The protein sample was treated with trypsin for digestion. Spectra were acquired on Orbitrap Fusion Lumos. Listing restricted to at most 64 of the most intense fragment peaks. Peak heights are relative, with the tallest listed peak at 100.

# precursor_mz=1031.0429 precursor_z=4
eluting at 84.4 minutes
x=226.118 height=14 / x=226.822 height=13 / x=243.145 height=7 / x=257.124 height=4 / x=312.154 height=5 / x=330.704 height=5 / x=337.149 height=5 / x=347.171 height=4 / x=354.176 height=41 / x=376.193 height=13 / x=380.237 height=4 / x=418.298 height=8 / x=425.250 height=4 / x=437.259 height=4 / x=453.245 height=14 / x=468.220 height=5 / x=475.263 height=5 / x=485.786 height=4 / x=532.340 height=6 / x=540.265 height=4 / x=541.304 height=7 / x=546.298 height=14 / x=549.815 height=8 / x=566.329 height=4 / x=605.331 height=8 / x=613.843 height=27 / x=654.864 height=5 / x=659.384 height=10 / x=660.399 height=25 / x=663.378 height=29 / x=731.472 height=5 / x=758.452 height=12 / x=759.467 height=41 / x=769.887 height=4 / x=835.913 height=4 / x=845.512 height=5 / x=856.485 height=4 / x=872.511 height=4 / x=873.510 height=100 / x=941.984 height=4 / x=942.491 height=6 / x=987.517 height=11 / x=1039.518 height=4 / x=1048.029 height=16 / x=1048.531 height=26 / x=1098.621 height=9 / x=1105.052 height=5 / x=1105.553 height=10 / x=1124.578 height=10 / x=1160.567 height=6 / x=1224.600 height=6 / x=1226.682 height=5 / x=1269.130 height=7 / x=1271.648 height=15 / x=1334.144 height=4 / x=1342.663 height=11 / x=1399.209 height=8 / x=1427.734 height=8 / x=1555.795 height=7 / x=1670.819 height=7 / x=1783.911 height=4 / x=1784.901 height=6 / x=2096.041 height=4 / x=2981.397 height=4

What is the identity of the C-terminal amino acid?
It is arginine (R).

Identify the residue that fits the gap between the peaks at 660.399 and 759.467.
A gap of 99.068 fits valine (V), residue mass 99.068.

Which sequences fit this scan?
[TMTpro]-LNQVNPQQVIFAQQNPDVIDQGVFHNDVIAVSNR
Assignment confidence: very high, 99%

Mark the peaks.
873.510 [b5], 759.467 [b4], 354.176 [internal PQQ], 1048.531 [y19^2 13C], 660.399 [b3], 1048.029 [y19^2], 1271.648 [y11], 226.118 [internal PQ], 546.298 [y5], 453.245 [internal PQQV], 376.193 [y3], 758.452 [y7], 987.517 [y9], 1124.578 [y10], 1105.553 [y20^2 13C], 659.384 [y6], 1098.621 [b7], 418.298 [b1], 1427.734 [y13], 1670.819 [y15], 1555.795 [y14], 532.340 [b2], 942.491 [y17^2 13C], 1224.600 [y22-17^2], 1160.567 [y21-17^2], 1784.901 [y16 13C], 468.220 [internal NPQQ], 731.472 [a4], 845.512 [a5], 1105.052 [y20^2], 1226.682 [b8], 312.154 [internal PDV], 475.263 [y4], 257.124 [internal QQ], 941.984 [y17^2], 769.887 [y14-17^2], 566.329 [internal PQQVI], 856.485 [b5-17], 835.913 [y15^2], 540.265 [internal PDVID], 1783.911 [y16], 347.171 [internal FAQ], 1039.518 [y19-17^2]